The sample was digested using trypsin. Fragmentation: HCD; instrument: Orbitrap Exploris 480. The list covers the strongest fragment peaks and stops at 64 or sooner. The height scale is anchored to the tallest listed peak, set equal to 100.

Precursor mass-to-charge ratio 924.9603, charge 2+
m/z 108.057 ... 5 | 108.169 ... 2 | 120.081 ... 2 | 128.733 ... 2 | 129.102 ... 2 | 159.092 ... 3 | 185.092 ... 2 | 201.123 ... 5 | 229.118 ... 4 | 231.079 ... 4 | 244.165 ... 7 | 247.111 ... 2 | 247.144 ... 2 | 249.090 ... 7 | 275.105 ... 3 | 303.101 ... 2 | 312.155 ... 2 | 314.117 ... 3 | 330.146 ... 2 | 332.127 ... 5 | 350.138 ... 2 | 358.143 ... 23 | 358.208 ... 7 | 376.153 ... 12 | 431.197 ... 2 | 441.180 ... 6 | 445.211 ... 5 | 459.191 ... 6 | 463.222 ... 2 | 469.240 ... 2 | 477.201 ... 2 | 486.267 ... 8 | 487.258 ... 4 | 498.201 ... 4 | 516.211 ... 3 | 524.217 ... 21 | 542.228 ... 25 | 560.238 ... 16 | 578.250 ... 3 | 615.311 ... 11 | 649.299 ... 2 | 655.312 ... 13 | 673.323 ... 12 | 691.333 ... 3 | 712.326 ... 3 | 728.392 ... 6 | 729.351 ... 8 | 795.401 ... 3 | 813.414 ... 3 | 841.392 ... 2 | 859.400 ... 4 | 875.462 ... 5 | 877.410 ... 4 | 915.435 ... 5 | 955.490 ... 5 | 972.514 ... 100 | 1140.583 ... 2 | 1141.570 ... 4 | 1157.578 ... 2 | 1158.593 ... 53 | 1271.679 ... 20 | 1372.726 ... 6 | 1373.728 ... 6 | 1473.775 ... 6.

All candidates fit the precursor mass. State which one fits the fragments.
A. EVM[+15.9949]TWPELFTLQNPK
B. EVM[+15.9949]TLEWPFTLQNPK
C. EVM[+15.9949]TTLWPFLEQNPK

Option C.

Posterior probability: 99%
Fragment assignments: 972.51 (y8), 1158.59 (y9), 358.14 (b3-H2O), 1271.68 (y10), 560.24 (b5-H2O), 673.32 (b6-H2O), 376.15 (b3), 615.31 (y5), 486.27 (y4), 358.21 (y3), 244.17 (y2), 249.09 (internal M[+15.9949]T), 1373.73 (y11+i), 1473.78 (y12), 1372.73 (y11), 728.39 (y6), 459.19 (b4-H2O), 332.13 (internal M[+15.9949]TT-H2O), 201.12 (a2), 955.49 (y8-NH3), 875.46 (y7), 231.08 (internal M[+15.9949]T-H2O), 229.12 (b2), 859.40 (b7-H2O), 1141.57 (y9-NH3), 877.41 (b7), 487.26 (internal PFLE), 578.25 (b5), 813.41 (b7-CH4SO), 691.33 (b6), 159.09 (immonium W), 477.20 (b4), 463.22 (internal M[+15.9949]TTL), 247.11 (internal VM[+15.9949]), 469.24 (y4-NH3), 350.14 (internal M[+15.9949]TT), 1140.58 (y9-H2O), 120.08 (immonium F), 129.10 (y1-H2O), 312.16 (b3-CH4SO)